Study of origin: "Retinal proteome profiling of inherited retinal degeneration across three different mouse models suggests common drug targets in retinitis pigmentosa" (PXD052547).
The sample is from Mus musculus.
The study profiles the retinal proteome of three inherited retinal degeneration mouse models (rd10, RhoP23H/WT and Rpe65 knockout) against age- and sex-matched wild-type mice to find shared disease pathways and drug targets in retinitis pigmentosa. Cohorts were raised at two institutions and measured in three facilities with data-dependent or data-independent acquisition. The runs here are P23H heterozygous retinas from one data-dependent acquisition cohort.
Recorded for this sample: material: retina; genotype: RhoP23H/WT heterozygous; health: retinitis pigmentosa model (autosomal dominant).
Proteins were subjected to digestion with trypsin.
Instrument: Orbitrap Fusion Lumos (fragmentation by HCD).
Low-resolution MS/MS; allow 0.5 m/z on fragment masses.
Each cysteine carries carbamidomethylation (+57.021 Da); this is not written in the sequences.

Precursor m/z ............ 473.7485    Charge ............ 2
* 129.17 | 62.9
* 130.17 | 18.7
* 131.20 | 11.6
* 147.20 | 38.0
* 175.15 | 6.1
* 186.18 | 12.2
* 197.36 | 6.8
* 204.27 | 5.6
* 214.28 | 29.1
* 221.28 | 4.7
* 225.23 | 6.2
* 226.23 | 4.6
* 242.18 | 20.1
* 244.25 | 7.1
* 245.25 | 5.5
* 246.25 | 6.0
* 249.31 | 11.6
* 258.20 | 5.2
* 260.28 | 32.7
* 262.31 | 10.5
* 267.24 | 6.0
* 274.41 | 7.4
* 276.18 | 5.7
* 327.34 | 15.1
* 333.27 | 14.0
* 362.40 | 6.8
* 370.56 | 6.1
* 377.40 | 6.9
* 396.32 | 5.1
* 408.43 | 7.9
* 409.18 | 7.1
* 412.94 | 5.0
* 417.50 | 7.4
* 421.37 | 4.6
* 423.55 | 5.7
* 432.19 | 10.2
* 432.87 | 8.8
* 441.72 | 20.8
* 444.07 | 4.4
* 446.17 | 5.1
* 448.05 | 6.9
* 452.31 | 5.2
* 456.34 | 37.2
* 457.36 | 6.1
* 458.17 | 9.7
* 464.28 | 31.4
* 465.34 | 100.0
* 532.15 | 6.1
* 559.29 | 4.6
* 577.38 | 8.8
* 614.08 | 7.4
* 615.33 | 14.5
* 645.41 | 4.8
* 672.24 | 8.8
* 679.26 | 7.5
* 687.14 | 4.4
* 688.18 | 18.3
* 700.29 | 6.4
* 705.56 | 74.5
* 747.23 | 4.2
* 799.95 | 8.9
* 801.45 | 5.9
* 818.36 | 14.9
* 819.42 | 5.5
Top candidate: KLQEDADK
Confidence: 0.99
Modifications: none
Theoretical neutral mass: 945.4767 Da
Precursor error: +6.0 ppm
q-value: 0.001
Protein match: Guanine nucleotide-binding protein G(t) subunit alpha-2 (Gnat2, P50149)
Location: 22-29
Neutral mass: 945.482 Da
Residues the ladder does not order: E4-D5
Assignments:
* 129.17 | 62.9 "y1-H2O"
* 130.17 | 18.7 "unknown"
* 131.20 | 11.6 "unknown"
* 147.20 | 38.0 "y1"
* 175.15 | 6.1 "unknown"
* 186.18 | 12.2 "unknown"
* 197.36 | 6.8 "unknown"
* 204.27 | 5.6 "unknown"
* 214.28 | 29.1 "a2"
* 221.28 | 4.7 "unknown"
* 225.23 | 6.2 "b2-NH3"
* 226.23 | 4.6 "unknown"
* 242.18 | 20.1 "b2"
* 244.25 | 7.1 "y2-H2O"
* 245.25 | 5.5 "unknown"
* 246.25 | 6.0 "unknown"
* 249.31 | 11.6 "unknown"
* 258.20 | 5.2 "unknown"
* 260.28 | 32.7 "unknown"
* 262.31 | 10.5 "y2"
* 267.24 | 6.0 "unknown"
* 274.41 | 7.4 "unknown"
* 276.18 | 5.7 "unknown"
* 327.34 | 15.1 "unknown"
* 333.27 | 14.0 "y3"
* 362.40 | 6.8 "unknown"
* 370.56 | 6.1 "unknown"
* 377.40 | 6.9 "unknown"
* 396.32 | 5.1 "unknown"
* 408.43 | 7.9 "unknown"
* 409.18 | 7.1 "unknown"
* 412.94 | 5.0 "unknown"
* 417.50 | 7.4 "unknown"
* 421.37 | 4.6 "unknown"
* 423.55 | 5.7 "unknown"
* 432.19 | 10.2 "unknown"
* 432.87 | 8.8 "unknown"
* 441.72 | 20.8 "unknown"
* 444.07 | 4.4 "unknown"
* 446.17 | 5.1 "unknown"
* 448.05 | 6.9 "unknown"
* 452.31 | 5.2 "unknown"
* 456.34 | 37.2 "unknown"
* 457.36 | 6.1 "unknown"
* 458.17 | 9.7 "unknown"
* 464.28 | 31.4 "precursor-H2O++"
* 465.34 | 100.0 "unknown"
* 532.15 | 6.1 "unknown"
* 559.29 | 4.6 "y5-H2O"
* 577.38 | 8.8 "y5"
* 614.08 | 7.4 "unknown"
* 615.33 | 14.5 "unknown"
* 645.41 | 4.8 "unknown"
* 672.24 | 8.8 "unknown"
* 679.26 | 7.5 "unknown"
* 687.14 | 4.4 "unknown"
* 688.18 | 18.3 "unknown"
* 700.29 | 6.4 "unknown"
* 705.56 | 74.5 "y6"
* 747.23 | 4.2 "unknown"
* 799.95 | 8.9 "unknown"
* 801.45 | 5.9 "y7-NH3"
* 818.36 | 14.9 "y7"
* 819.42 | 5.5 "y7 iso1"